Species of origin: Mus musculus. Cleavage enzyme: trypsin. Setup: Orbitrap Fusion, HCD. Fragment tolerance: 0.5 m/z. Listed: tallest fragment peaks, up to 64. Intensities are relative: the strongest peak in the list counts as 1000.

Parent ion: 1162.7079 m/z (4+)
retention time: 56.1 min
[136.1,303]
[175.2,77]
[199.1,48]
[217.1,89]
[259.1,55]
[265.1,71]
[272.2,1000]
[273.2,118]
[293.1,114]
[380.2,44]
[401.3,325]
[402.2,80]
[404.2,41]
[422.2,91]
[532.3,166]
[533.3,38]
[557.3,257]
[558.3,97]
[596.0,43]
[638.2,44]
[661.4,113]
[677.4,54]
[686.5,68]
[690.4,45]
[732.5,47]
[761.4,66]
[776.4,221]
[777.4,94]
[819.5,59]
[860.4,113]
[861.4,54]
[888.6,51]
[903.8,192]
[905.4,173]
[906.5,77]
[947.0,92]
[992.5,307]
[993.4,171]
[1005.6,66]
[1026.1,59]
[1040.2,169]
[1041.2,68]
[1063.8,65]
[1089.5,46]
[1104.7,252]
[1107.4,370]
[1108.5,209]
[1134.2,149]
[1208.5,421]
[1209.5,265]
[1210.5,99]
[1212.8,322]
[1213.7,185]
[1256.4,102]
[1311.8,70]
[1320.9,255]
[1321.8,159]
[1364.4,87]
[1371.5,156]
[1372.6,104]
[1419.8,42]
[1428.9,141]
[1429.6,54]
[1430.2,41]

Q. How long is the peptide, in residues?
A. The peptide has 39 residues.

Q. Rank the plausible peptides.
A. KNEEMEVMEVEDEGRSGEESESESEYEEYTDSEDEMEPR
Assignment confidence: high, 99%
Next best: n/a

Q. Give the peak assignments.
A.
136.1	immonium Y
175.2	y1
272.2	y2
401.3	y3
402.2	y3 isotope
532.3	y4
533.3	y4 isotope
661.4	y5
686.5	y11++
732.5	b12++
761.4	b6
776.4	y6
777.4	y6 isotope
860.4	b7
861.4	b7 isotope
903.8	b15++ or b24-H2O+++
905.4	y7
906.5	y7 isotope
947.0	b16++
992.5	y8
993.4	y8 isotope
1040.2	b18++
1089.5	y9-H2O
1104.7	b19++
1107.4	y9
1108.5	y9 isotope
1208.5	y10
1209.5	y10 isotope
1212.8	b21++
1256.4	b22++
1320.9	b23++
1364.4	b24++
1371.5	y11
1372.6	y11 isotope
1428.9	b25++